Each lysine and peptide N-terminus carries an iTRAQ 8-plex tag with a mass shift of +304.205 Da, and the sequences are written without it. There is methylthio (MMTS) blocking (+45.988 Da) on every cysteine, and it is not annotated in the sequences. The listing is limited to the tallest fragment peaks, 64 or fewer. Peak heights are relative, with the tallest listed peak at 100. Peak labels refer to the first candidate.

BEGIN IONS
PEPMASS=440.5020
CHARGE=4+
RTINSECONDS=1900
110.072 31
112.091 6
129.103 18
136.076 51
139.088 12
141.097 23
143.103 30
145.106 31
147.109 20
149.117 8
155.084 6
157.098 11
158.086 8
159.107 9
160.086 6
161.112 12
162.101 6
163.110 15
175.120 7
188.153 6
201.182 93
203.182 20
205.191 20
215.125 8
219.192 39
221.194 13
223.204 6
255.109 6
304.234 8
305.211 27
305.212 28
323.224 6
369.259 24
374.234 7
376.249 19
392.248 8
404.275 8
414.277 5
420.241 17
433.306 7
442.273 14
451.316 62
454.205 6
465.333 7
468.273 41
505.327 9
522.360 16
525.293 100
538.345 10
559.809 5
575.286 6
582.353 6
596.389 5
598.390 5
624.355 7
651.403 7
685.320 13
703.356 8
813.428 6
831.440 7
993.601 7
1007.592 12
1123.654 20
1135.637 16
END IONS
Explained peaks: 451.316 y1+ +K, 1007.592 y6+, 1135.637 y7+ +Q, 468.273 b1+ +Y, 525.293 b2+ +G, 624.355 b3+ +V, 433.306 y1-H2O+, 559.809 y7-NH3++, 136.076 Y immonium, 305.211 whole tag
Best match: YGVQADRVDK [probable, 95%]
Modifications: only the fixed ones | Calculated monoisotopic mass: 1757.9886 Da

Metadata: Material from Homo sapiens was analysed. The sample: strain: Calu-3; material: cells. Enzyme: trypsin. Measured on TripleTOF 5600.